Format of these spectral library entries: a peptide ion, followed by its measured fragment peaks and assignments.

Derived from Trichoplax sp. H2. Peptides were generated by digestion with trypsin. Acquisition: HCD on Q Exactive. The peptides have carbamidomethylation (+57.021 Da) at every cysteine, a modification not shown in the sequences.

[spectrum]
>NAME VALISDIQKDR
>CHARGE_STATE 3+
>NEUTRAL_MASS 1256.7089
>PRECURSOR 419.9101
# mz;relative abundance;ion
96.757;15;
110.072;11;
120.081;100;
129.102;27;
130.086;10;
136.076;13;
143.118;44;a2
147.112;15;
149.023;65;
157.134;26;
159.092;10;
167.034;3;
169.133;4;
171.113;27;b2
173.128;12;
175.119;33;y1
185.129;18;
187.144;13;
199.180;37;
201.124;4;
221.129;8;
227.174;9;
233.164;4;
253.093;4;
274.121;4;
307.142;3;
316.151;4;int(ISD)
330.194;4;y5^2+
418.241;8;y3
431.224;25;y7^2+
478.761;4;y8-18^2+
487.768;31;y8^2+
544.306;12;y9^2+
546.297;11;y4
579.826;7;y10^2+
659.380;8;y5
691.024;8;
774.405;8;y6
861.443;35;y7
974.521;8;y8
Probability correct: 0.99